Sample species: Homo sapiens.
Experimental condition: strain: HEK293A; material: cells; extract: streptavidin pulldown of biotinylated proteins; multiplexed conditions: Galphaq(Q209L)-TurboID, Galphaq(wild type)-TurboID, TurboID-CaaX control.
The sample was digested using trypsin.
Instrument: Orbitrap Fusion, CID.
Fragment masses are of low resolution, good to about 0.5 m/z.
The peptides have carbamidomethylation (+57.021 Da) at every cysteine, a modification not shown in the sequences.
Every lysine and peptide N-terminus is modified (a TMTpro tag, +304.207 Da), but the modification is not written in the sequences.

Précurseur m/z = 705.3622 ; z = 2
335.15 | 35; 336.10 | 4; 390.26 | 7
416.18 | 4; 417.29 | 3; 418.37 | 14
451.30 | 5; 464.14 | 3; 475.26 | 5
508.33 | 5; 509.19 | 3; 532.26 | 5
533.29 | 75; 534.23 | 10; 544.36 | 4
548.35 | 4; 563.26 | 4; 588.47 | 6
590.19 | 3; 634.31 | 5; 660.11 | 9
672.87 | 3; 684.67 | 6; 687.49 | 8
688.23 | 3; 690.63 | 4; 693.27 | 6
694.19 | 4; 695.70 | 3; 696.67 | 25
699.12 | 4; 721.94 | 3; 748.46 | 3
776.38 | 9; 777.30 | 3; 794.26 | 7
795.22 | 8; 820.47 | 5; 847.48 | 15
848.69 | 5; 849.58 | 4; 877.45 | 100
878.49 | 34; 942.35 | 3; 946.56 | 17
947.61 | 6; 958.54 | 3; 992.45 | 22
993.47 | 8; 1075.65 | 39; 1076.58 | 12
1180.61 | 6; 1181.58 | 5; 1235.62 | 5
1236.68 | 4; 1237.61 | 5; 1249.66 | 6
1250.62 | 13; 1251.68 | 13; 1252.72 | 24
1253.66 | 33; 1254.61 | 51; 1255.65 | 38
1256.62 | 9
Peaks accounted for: 335.15 (y(2)); 464.14 (y(3)); 563.26 (y(4)); 634.31 (y(5)); 820.47 (y(6)); 877.45 (y(7)); 992.45 (y(8)); 418.37 (b(1)); 533.29 (b(2)); 776.38 (b(4)); 847.48 (b(5)); 946.56 (b(6)); 1075.65 (b(7)); 1235.62 (b(8)); 390.26 (a(1)); 748.46 (a(4)); 696.67 (precursor-H2O²⁺); 534.23 (b(2)+i); 777.30 (b(4)+i); 878.49 (y(7)+i); 947.61 (b(6)+i); 993.47 (y(8)+i); 1076.58 (b(7)+i); 1236.68 (b(8)+i)
Candidates:
1) IN(deam)GWAVECR (0.99)
Mods: deamidation on N2 | Elemental formula: C55[13C]7H97N15[15N]2O18S | Precursor mass error: +0.3 ppm | Share of listed intensity explained: 58% | Backbone bonds with an ion: 8 of 8 | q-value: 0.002 | Neutral mass: 1408.710 Da